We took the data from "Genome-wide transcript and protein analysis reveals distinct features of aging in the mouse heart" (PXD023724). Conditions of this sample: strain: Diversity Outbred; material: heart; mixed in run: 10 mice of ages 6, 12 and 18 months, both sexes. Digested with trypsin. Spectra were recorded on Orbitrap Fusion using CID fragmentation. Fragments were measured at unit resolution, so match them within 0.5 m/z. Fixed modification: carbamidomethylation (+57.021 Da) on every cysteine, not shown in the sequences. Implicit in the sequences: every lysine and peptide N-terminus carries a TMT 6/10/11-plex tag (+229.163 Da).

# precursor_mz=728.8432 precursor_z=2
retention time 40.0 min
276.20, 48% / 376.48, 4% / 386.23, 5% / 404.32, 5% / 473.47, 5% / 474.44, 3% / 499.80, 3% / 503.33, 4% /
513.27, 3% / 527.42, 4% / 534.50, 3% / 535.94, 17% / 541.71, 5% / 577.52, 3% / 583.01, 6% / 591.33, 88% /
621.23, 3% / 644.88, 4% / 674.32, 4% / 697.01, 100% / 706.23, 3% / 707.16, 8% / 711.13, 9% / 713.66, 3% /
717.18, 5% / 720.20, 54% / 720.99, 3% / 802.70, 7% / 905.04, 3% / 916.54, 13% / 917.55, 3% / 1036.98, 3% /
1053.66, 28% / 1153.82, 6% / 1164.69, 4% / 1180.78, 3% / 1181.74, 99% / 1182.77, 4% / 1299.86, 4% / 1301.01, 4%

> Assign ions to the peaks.
1181.74 [b(8)], 591.33 [b(8)(2+)], 720.20 [prec-H2O(2+)], 276.20 [y(2)], 1053.66 [b(7)], 916.54 [b(6)], 802.70 [b(5)], 386.23 [y(3)-H2O], 404.32 [y(3)], 1182.77 [b(8) iso1], 1164.69 [b(8)-NH3], 503.33 [b(3)], 527.42 [b(7)(2+)], 917.55 [b(6) iso1]

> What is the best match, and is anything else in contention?
1. EGSIWNHQPC 95%

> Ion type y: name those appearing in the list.
y2 and y3.